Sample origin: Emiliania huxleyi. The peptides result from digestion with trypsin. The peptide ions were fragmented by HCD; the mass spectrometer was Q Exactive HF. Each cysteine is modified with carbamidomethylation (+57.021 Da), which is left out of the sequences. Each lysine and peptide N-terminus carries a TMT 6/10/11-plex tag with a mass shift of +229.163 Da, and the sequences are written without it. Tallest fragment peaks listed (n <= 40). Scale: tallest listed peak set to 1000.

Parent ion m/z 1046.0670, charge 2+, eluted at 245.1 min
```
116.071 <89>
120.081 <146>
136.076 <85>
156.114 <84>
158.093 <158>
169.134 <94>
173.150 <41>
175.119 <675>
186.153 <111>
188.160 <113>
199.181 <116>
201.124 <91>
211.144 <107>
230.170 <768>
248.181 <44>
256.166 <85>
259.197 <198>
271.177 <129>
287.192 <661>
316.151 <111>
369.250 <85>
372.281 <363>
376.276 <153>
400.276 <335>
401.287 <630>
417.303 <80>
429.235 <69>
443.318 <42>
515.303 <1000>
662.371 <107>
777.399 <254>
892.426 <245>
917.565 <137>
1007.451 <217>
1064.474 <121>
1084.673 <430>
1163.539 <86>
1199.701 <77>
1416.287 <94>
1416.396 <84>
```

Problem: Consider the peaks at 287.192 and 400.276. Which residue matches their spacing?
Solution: With a residue mass of 113.084, leucine or isoleucine (L/I) matches the gap of 113.084.

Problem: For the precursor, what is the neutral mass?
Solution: Computed: 2090.119 Da. Method: (m/z − 1.00728) × 2.

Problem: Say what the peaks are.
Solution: {"175.119": "y1 +R", "401.287": "y3 +LL", "1084.673": "y10", "1199.701": "y11 +N[+0.9840]", "287.192": "b1 +G", "400.276": "b2 +I", "515.303": "b3 +D", "662.371": "b4 +F", "777.399": "b5 +D", "892.426": "b6 +D", "1007.451": "b7 +N[+0.9840]", "1064.474": "b8 +G", "1163.539": "b9 +V", "158.093": "y1-NH3", "271.177": "y2-NH3", "259.197": "a1", "372.281": "a2", "201.124": "internal IS", "256.166": "internal GVV", "316.151": "internal ISD", "369.250": "internal GVVL", "429.235": "internal LISD", "120.081": "immonium F", "230.170": "intact tag"}

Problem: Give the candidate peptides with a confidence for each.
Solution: GIDFDDN[+0.9840]GVVLISDLLR (0.99)

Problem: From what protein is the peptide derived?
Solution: Glycerol-3-phosphate dehydrogenase [NAD(+)] (EHUX00137_LOCUS27898, A0A7S3WME9), residues 156 to 172 (shared; other genes: 1).

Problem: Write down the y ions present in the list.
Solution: y1, y3, y10 and y11.

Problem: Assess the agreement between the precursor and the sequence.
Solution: The theoretical value, m/z 1046.0622, yields a relative error of +4.6 ppm.

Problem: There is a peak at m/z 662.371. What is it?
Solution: m/z 662.371: b4, the first 4 residues (GIDF), charge 1+.